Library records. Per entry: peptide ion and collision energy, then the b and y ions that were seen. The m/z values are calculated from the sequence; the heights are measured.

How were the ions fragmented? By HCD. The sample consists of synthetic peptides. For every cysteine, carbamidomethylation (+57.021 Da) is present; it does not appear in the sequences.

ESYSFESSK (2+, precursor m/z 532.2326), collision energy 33
217.0819  24% b2
234.1448  8% y2
321.1768  14% y3
424.1953  6% y7(2+)
450.2195  8% y4
467.1772  6% b4
597.2878  39% y5
684.3199  100% y6
847.3832  31% y7
934.4153  10% y8

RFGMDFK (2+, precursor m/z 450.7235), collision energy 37
147.1128  34% y1
294.1812  25% y2
304.1768  1% b2
361.1983  9% b3
492.2387  14% b4
607.2657  100% b5
754.3341  3% b6

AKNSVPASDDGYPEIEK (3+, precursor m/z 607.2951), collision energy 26
147.1128  4% y1
200.1394  4% b2
276.1554  5% y2
299.1714  4% b6(2+)
308.1711  21% y5(2+)
314.1823  1% b3
378.2060  1% b8(2+)
389.2395  6% y3
389.7027  4% y6(2+)
401.2143  2% b4
500.2827  37% b5
518.2820  3% y4
576.7564  2% y10(2+)
597.3355  3% b6
603.2753  2% b12(2+)
615.3348  100% y5
651.8017  17% b13(2+)
660.8013  63% y12(2+)
668.3726  10% b7
710.3356  1% y13(2+)
755.4046  5% b8
778.3981  10% y6
835.4196  25% y7
870.4316  3% b9
950.4465  17% y8
985.4585  2% b10
1042.4800  9% b11
1065.4735  10% y9
1152.5055  9% y10
1205.5433  4% b12
1223.5426  4% y11
1320.5955  1% y12

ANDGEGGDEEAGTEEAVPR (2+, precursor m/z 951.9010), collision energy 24
175.1190  3% y1
186.0873  3% b2
272.1717  100% y2
301.1143  6% b3
358.1357  4% b4
371.2401  17% y3
442.2773  11% y4
487.1783  16% b5
544.1998  4% b6
571.3198  11% y5
601.2213  3% b7
700.3624  11% y6
708.8155  1% y14(2+)
716.2482  9% b8
773.3368  3% y15(2+)
801.4101  9% y7
801.8475  12% y16(2+)
845.2908  6% b9
858.4316  40% y8
859.3610  10% y17(2+)
916.3824  4% y18(2+)
929.4687  36% y9
974.3334  10% b10
1045.3705  10% b11
1058.5112  19% y10
1102.3920  2% b12
1187.5538  13% y11
1203.4396  3% b13
1302.5808  8% y12
1332.4822  3% b14
1359.6023  11% y13
1416.6238  39% y14
1461.5248  3% b15
1532.5619  5% b16
1545.6664  4% y15
1602.6877  3% y16
1631.6304  21% b17

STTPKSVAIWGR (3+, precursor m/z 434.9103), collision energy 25
175.1190  5% y1
189.0870  10% b2
209.6135  5% y3(2+)
232.1404  16% y2
266.1555  11% y4(2+)
386.7136  1% b8(2+)
418.2197  100% y3
458.7718  8% y8(2+)
507.2982  22% y9(2+)
531.3038  33% y4
557.8220  37% y10(2+)
602.3409  22% y5
608.3458  3% y11(2+)
701.3828  13% b7
772.4199  31% b8
788.4413  11% y7
885.5040  5% b9
916.5363  2% y8

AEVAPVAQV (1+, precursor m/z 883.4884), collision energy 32
201.0870  25% b2
246.1448  14% y2
300.1554  61% b3
317.1819  24% y3
371.1925  26% b4
416.2504  2% y4
468.2453  25% b5
513.3031  100% y5
567.3137  19% b6
584.3402  15% y6
638.3508  10% b7
766.4094  4% b8

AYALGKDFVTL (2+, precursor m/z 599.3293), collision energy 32
132.1019  35% y1
233.1496  96% y2
235.1077  100% b2
306.1448  73% b3
419.2289  5% b4
604.3453  10% b6
719.3723  15% b7
779.4298  32% y7
866.4407  32% b8
892.5139  25% y8
963.5510  28% y9
965.5091  23% b9

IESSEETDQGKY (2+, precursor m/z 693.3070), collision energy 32
182.0812  11% y1
243.1339  96% b2
310.1761  11% y2
330.1660  14% b3
367.1976  20% y3
495.2562  23% y4
610.2831  16% y5
675.2832  4% b6
711.3308  23% y6
840.3734  25% y7
969.4160  16% y8
1056.4480  24% y9
1143.4800  100% y10
1272.5226  26% y11

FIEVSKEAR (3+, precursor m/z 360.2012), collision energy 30
175.1190  17% y1
246.1561  50% y2
252.1505  9% y4(2+)
261.1598  7% b2
295.6665  34% y5(2+)
345.2007  25% y6(2+)
375.1987  51% y3
390.2024  3% b3
409.7220  28% y7(2+)
466.2640  15% y8(2+)
503.2936  23% y4
590.3256  100% y5
689.3940  41% y6
818.4366  17% y7

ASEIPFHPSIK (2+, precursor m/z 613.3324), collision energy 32
147.1128  9% y1
159.0764  9% b2
260.1969  11% y2
288.1190  35% b3
347.2289  2% y3
401.2031  3% b4
413.2345  19% y7(2+)
444.2816  35% y4
469.7766  4% y8(2+)
581.3406  9% y5
728.4090  5% y6
782.3832  1% b7
825.4617  100% y7
938.5458  7% y8
1067.5884  3% y9

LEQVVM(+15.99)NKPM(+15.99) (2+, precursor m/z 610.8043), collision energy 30
166.0532  3% y1
243.1339  54% b2
263.1060  48% y2
326.6433  7% y5(2+)
371.1925  92% b3
376.1775  20% y6(2+)
391.2010  18% y3
425.7117  5% y7(2+)
470.2609  24% b4
489.7410  17% y8(2+)
505.2439  33% y4
554.2623  3% y9(2+)
569.3293  6% b5
652.2793  67% y5
716.3647  6% b6
751.3477  100% y6
830.4077  2% b7
850.4161  50% y7
978.4747  22% y8
1107.5173  3% y9

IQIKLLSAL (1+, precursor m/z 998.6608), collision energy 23
242.1499  5% b2
355.2340  10% b3
483.3289  12% b4
596.4130  37% b5
644.4341  13% y6
709.4971  75% b6
757.5182  9% y7
796.5291  43% b7
867.5662  100% b8
885.5768  3% y8

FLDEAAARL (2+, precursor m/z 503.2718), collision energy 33
261.1598  12% b2
288.2030  2% y2
359.2401  5% y3
376.1867  8% b3
430.2773  14% y4
501.3144  26% y5
630.3569  29% y6
745.3839  100% y7
858.4680  13% y8